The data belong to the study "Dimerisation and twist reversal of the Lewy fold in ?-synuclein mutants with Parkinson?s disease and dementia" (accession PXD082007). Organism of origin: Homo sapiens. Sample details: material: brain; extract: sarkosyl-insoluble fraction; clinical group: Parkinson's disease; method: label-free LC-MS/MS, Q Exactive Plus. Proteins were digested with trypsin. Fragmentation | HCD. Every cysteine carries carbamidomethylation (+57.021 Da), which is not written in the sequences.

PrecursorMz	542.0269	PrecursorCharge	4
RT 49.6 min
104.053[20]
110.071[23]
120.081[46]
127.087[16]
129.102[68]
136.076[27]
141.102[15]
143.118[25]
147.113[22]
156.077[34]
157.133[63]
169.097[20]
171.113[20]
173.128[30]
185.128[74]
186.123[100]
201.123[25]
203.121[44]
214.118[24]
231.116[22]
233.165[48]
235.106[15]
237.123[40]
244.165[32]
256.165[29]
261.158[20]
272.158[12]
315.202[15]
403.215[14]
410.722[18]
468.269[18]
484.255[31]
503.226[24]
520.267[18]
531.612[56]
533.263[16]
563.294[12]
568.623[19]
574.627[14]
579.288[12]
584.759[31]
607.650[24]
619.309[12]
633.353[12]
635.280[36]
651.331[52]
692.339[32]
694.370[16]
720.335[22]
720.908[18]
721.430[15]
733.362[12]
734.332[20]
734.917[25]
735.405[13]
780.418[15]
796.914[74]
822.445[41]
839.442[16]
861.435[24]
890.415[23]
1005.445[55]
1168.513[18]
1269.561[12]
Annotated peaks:
147.113	y1 +K
520.267	y4 +CRG
633.353	y5 +I
780.418	y6 +F
796.914	y13 2+
531.612	y13 3+
861.435	y14 2+ +E
574.627	y14 3+
607.650	y15 3+ +V
651.331	y16 3+ +M
214.118	b2 +NV
129.102	y1-H2O
186.123	a2
104.053	imm M
110.071	imm H
120.081	imm F
Peptide: NVMVEPHRHEGVFICRGK (90%)
Formula: C93H149N31O25S2
Calculated mass: 2164.0782 Da
Explained intensity: 33%
Cleavages seen: 8 of 17
Protein: rRNA 2'-O-methyltransferase fibrillarin (FBL, P22087)
Measured neutral mass: 2164.078 Da